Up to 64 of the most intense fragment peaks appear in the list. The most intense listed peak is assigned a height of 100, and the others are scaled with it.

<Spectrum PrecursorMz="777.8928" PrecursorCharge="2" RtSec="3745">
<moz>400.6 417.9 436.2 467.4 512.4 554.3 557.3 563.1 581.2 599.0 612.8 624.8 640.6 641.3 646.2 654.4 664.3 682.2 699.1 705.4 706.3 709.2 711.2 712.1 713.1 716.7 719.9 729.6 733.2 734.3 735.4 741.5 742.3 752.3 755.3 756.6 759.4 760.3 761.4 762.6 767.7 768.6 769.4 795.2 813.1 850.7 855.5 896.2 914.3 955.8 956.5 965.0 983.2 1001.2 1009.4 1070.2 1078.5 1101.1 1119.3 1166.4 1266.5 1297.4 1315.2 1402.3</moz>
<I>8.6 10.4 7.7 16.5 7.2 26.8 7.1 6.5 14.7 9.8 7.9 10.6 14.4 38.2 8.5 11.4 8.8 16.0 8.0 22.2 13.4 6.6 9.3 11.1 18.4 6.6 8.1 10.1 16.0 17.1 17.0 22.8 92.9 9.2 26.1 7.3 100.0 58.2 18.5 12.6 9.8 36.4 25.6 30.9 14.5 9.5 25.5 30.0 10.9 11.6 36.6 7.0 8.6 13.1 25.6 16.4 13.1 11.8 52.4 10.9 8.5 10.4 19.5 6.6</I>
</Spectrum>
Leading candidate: GGSSFYTLTSSNISK[Label:13C(6)]
Confidence in the match: 99%
PTMs: a heavy SILAC label on K15
Formula: C61[13C]6H105N17O25
Calculated monoisotopic mass: 1553.7669 Da
Error: +2.7 ppm
Cleavages seen: 8 of 14
Species: Mus musculus
Observed mass: 1553.771 Da
Ion assignments: y7 at 742.3, y10 at 1119.3, y6 at 641.3, y9 at 956.5, parent-H2O++ at 768.6, b8-H2O at 795.2, y5 at 554.3, y8 at 855.5, y4 at 467.4, b7-H2O at 682.2, b6-H2O at 581.2, b8 at 813.1, b10 at 1001.2, b9 at 914.3, b6 at 599.0, y11 at 1266.5, b5 at 436.2

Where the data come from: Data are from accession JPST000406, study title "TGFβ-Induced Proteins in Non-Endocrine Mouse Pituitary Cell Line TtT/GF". Source organism: Mus musculus. Sample details: strain: TtT/GF; material: cultured cells; silac mix: vehicle (light) and SB431542 TGFβ receptor I inhibitor (heavy); fraction: fraction 22. The protease used was trypsin. The instrument in this experiment was LTQ Orbitrap. MS2 resolution: low (0.5 m/z tolerance).